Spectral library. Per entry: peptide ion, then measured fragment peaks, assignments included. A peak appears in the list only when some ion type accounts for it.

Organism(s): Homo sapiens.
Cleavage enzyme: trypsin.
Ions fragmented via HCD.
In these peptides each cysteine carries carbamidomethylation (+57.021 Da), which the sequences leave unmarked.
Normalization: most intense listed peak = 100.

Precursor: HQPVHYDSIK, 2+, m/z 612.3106
110.072	36	imm H
129.102	4	y1-H2O
130.086	4	y1-NH3
147.113	6	y1
248.114	20	b2-H2O
249.098	60	b2-NH3
266.125	97	b2
334.187	2	int. PVH
347.229	11	y3
416.156	1	int. HYD
482.717	1	b8^2+
534.780	4	y9-H2O^2+
535.271	9	y9-NH3^2+
625.320	5	y5
699.312	3	int. PVHYDS
861.449	2	y7
877.401	5	b7
940.485	5	y8-H2O
958.499	100	y8
1069.538	5	y9-NH3
1077.510	2	b9
1086.552	2	y9
Confidence: 0.99